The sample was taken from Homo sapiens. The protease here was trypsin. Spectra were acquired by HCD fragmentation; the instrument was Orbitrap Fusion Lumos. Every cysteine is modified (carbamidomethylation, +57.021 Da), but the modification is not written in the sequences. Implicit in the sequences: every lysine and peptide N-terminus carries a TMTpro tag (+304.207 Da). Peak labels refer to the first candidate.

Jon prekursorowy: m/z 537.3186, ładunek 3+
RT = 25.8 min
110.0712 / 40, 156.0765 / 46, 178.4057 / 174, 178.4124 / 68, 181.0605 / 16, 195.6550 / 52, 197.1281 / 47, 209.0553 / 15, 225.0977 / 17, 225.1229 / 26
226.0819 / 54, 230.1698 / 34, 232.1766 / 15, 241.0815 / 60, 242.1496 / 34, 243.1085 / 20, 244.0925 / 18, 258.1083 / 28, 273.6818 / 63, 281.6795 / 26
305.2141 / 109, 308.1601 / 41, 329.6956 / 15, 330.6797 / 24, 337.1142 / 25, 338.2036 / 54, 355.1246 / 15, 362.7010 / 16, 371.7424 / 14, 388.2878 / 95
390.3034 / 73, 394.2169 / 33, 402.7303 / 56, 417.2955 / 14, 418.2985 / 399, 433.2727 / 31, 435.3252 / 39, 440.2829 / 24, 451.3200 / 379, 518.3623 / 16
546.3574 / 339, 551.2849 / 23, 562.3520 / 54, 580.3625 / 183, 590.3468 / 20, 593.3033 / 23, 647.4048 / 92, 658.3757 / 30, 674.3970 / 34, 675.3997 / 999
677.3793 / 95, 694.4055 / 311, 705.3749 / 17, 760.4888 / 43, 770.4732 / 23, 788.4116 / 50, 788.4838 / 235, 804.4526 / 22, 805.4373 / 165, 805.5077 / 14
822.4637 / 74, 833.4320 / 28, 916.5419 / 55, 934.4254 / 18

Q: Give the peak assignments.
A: [(451.3200, "y1+"), (580.3625, "y2+"), (694.4055, "y3+"), (822.4637, "y4+"), (418.2985, "b1+"), (546.3574, "b2+"), (675.3997, "b3+"), (788.4838, "b4+"), (916.5419, "b5+"), (562.3520, "y2-H2O+"), (281.6795, "y2-H2O++"), (677.3793, "y3-NH3+"), (804.4526, "y4-H2O+"), (805.4373, "y4-NH3+"), (402.7303, "y4-H2O++"), (658.3757, "b3-NH3+"), (770.4732, "b4-H2O+"), (390.3034, "a1+"), (518.3623, "a2+"), (647.4048, "a3+"), (760.4888, "a4+"), (226.0819, "int. NE-H2O"), (242.1496, "int. LQ"), (243.1085, "int. QN"), (244.0925, "int. NE"), (258.1083, "int. QE"), (305.2141, "whole tag")]

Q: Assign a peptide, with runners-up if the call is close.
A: IQELQNEK
Chance of being right: 99%

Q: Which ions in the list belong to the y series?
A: y1, y2, y3 and y4.